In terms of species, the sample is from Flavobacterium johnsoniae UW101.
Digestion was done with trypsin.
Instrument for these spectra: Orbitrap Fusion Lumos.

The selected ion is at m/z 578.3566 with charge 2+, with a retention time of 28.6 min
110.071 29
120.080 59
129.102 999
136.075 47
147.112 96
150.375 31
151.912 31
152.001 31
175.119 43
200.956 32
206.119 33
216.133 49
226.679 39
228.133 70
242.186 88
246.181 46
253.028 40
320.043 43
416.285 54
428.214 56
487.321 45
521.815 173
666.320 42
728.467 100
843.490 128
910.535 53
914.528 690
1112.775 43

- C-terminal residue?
  K, that is, lysine.

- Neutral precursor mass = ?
  Taking the proton mass 1.00728 off the m/z and then multiplying by 2 gives 1154.699 Da.

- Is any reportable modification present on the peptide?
  No modifications to list.

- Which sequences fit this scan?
  - IKADIQAGLVK, probability 99%

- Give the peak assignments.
  y1-H2O 129.102; y9 914.528; y10++ 521.815; y8 843.490; y7 728.467; y1 147.112; b2 242.186; internal ADIQ 428.214; y4 416.285; b9 910.535; y2 246.181; y5 487.321

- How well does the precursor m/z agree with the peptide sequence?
  Calculated m/z: 578.3584; error: -3.2 ppm.

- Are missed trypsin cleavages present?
  Cleavage was missed after K2, for a total of 1.

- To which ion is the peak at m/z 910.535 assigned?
  The identity of the m/z 910.535 peak is b9: the first 9 residues (IKADIQAGL), charge 1+.